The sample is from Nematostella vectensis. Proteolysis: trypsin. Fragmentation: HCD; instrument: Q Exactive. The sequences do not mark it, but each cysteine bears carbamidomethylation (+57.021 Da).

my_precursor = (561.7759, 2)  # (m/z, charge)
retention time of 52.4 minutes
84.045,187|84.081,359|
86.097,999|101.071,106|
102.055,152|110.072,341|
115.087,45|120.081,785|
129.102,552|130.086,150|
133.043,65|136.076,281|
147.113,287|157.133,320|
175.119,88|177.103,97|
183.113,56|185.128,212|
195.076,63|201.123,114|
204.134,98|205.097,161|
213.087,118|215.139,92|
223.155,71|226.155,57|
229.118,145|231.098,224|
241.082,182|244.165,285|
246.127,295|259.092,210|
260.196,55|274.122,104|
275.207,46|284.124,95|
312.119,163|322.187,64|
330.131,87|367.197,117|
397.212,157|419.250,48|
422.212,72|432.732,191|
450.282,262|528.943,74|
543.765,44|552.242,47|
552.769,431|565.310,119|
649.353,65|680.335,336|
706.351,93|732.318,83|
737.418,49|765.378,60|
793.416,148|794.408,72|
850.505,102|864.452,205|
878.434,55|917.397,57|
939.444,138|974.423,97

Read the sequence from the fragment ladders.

The precursor ion at m/z 561.7759 carries charge 2+, so its neutral mass is 1121.537 Da.

y series from the C-terminal end, starting value H2O + H+ (19.018):
y1 147.113: +128.095 = K
y3 450.282: +303.169 = tentatively F + R, order unknown
y4 565.310: +115.028 = D
y5 680.335: +115.025 = D
y6 793.416: +113.081 = L/I
y7 864.452: +71.036 = A
From: last y ion; to: whole peptide (MH+); difference: 258.09 = maybe E + E

From a start of one proton (1.007), the b ions read from the N-terminal end:
b2 259.092: +258.085 = maybe E + E
b3 330.131: +71.039 = A

Reading, N- to C-terminus: [258.085 Da]ALDD[303.169 Da]K (unresolved stretches are given as masses). Any L could be I.

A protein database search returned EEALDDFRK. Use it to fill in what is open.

258.085 Da is EE, whose residues add up to 258.085.
303.169 Da is FR, whose residues add up to 303.170.
Its calculated mass is 1121.535 Da, and the precursor gives 1121.537.

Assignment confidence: high, 99%
Assigned peaks:
| m/z | ion |
|---|---|
| 147.113 | y(1) |
| 450.282 | y(3) |
| 565.310 | y(4) |
| 680.335 | y(5) |
| 793.416 | y(6) |
| 397.212 | y(6)(2+) |
| 864.452 | y(7) |
| 432.732 | y(7)(2+) |
| 259.092 | b(2) |
| 330.131 | b(3) |
| 129.102 | y(1)-18 |
| 130.086 | y(1)-17 |
| 241.082 | b(2)-18 |
| 312.119 | b(3)-18 |
| 102.055 | a(1) |
| 231.098 | a(2) |
| 552.769 | p-18(2+) |
| 157.133 | int(AL-28) |
| 185.128 | int(AL) |
| 201.123 | int(LD-28) |
| 229.118 | int(LD) |
| 84.045 | Imm-E-18 |
| 84.081 | Imm-K-17 |
| 86.097 | Imm-L/I |
| 120.081 | Imm-F |